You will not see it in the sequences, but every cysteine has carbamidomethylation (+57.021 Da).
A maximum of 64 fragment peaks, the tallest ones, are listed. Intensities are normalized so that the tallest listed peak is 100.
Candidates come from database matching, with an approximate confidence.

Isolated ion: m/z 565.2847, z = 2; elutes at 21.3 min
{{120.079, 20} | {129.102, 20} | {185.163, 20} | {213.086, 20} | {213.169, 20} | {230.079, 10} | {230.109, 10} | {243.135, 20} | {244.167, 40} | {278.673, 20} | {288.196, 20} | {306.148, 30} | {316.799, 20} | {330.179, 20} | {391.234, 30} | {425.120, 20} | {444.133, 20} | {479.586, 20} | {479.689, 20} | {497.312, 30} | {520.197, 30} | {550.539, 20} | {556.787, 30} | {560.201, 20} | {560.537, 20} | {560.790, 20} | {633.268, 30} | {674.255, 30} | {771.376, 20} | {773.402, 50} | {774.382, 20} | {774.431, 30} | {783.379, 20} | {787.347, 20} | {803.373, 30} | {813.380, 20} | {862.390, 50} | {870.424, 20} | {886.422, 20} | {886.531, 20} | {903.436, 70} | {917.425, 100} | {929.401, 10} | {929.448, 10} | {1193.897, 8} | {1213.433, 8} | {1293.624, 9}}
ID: VLNGLCNDPK [0.99]
Elemental formula: C47H80N14O16S; Mass error: -4.3 ppm; Explained intensity: 29%; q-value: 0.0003; Neutral mass: 1128.555 Da; Order not fixed by the main ion series: V1-L2, G4-L5, C6-N7, P9-K10
Identified fragments:
{{120.079, 20} "unknown" | {129.102, 20} "y1-H2O" | {185.163, 20} "a2" | {213.086, 20} "unknown" | {213.169, 20} "unknown" | {230.079, 10} "unknown" | {230.109, 10} "unknown" | {243.135, 20} "unknown" | {244.167, 40} "y2" | {278.673, 20} "unknown" | {288.196, 20} "unknown" | {306.148, 30} "unknown" | {316.799, 20} "unknown" | {330.179, 20} "unknown" | {391.234, 30} "unknown" | {425.120, 20} "unknown" | {444.133, 20} "unknown" | {479.586, 20} "unknown" | {479.689, 20} "unknown" | {497.312, 30} "b5" | {520.197, 30} "unknown" | {550.539, 20} "unknown" | {556.787, 30} "prec-NH3++" | {560.201, 20} "unknown" | {560.537, 20} "unknown" | {560.790, 20} "unknown" | {633.268, 30} "y5" | {674.255, 30} "unknown" | {771.376, 20} "b7" | {773.402, 50} "unknown" | {774.382, 20} "unknown" | {774.431, 30} "unknown" | {783.379, 20} "unknown" | {787.347, 20} "unknown" | {803.373, 30} "y7" | {813.380, 20} "unknown" | {862.390, 50} "unknown" | {870.424, 20} "unknown" | {886.422, 20} "b8" | {886.531, 20} "unknown" | {903.436, 70} "unknown" | {917.425, 100} "y8" | {929.401, 10} "unknown" | {929.448, 10} "unknown" | {1193.897, 8} "unknown" | {1213.433, 8} "unknown" | {1293.624, 9} "unknown"}

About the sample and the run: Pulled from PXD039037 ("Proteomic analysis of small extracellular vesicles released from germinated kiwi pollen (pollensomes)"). Sample species: Actinidia chinensis. EVs pelleted by ultracentrifugation (100000 g) from germination medium, lysed in RIPA, S-trap trypsin digestion, RP-HPLC (C18 microflow) on TripleTOF 6600+, data-dependent acquisition (Top 30). Conditions of this sample: material: extracellular vesicles from pollen; treatment: germinated pollen; medium: germination medium (10% sucrose, boric acid, calcium nitrate). Proteins were cut into peptides with trypsin. The data come from TripleTOF 6600.